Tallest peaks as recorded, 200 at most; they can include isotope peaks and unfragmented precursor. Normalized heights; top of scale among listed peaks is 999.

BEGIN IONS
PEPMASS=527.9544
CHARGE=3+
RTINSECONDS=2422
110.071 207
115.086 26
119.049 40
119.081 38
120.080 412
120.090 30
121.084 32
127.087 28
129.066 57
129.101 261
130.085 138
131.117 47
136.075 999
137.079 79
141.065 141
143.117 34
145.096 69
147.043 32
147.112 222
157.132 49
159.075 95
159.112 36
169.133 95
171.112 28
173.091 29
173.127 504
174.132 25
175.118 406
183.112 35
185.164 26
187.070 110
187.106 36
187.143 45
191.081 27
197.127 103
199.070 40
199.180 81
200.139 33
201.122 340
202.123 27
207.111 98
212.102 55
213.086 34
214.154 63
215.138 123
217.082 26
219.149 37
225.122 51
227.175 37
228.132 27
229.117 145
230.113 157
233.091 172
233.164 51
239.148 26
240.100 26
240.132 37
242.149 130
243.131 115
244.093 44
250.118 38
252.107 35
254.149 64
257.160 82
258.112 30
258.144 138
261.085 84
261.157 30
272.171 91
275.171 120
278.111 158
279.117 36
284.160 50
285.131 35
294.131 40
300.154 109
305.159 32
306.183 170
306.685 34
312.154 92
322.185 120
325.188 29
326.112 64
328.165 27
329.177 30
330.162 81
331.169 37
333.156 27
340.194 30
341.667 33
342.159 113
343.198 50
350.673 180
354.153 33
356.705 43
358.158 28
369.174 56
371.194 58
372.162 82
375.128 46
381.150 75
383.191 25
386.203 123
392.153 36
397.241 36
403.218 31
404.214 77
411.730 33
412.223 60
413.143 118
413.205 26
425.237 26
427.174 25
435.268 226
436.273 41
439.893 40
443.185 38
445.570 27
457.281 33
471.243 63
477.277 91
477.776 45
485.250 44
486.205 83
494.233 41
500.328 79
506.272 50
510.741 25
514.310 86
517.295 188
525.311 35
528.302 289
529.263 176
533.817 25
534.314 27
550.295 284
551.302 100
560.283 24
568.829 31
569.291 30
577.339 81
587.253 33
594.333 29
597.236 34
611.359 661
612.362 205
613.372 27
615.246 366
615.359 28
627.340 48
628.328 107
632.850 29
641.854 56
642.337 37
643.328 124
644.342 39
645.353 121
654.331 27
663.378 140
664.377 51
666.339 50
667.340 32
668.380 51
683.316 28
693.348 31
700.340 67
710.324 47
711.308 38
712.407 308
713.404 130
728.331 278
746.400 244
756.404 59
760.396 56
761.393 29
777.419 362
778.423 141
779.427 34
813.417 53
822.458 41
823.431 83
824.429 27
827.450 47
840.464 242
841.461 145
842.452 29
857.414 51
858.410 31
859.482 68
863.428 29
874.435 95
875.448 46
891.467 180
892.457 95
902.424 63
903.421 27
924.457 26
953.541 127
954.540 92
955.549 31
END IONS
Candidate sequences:
#1 ADLESLLQTPGGKPR (99%)
Modified residues: none
Elemental formula: C68H116N20O23
Calculated monoisotopic mass: 1580.8522 Da
Precursor error: -6.9 ppm
Intensity explained: 23%
Backbone bonds with an ion: 12 of 14
Taxon: Homo sapiens
Precursor neutral mass: 1580.841 Da
Order taken from the database: A1-D2, G12-K13
Peaks accounted for: a2 159.075, y1 175.118, b2 187.070, int. PGG 212.102, y2 272.171, b3 300.154, y6++ 306.183, y6++ isotope 306.685, int. LES-H2O 312.154, int. LQT-H2O 325.188, int. LES 330.162, int. LES isotope 331.169, int. PGGK 340.194, int. LQT 343.198, y7++ 356.705, int. DLE 358.158, y8-H2O++ 411.730, y8-NH3++ 412.223, y4 457.281, y9++ 477.277, y9++ isotope 477.776, y5 514.310, y10-NH3++ 525.311, y10++ 533.817, y10++ isotope 534.314, y11++ 577.339, y6-NH3 594.333, y6 611.359, y6 isotope 612.362, y12-H2O++ 632.850, y12++ 641.854, y7 712.407, y7 isotope 713.404, y8-H2O 822.458, y8-NH3 823.431, y8-NH3 isotope 824.429, y8 840.464, y8 isotope 841.461, y9 953.541, y9 isotope 954.540, y9 2nd isotope 955.549
Apparently also in the isolation window: YNNLDLFR [z=2] - b2 278.111, y2 322.185, b3 392.153, y3 435.268, y4 550.295, y5 663.378, y6 777.419, y7 891.467

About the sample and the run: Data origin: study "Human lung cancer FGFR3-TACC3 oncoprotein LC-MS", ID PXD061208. In terms of species, the sample is from Homo sapiens. Sample details: strain: A549; material: cell lysate immunoprecipitate; extract: anti-FLAG immunoprecipitation. Digested with trypsin. Run on Orbitrap Exploris 480, fragmented with HCD.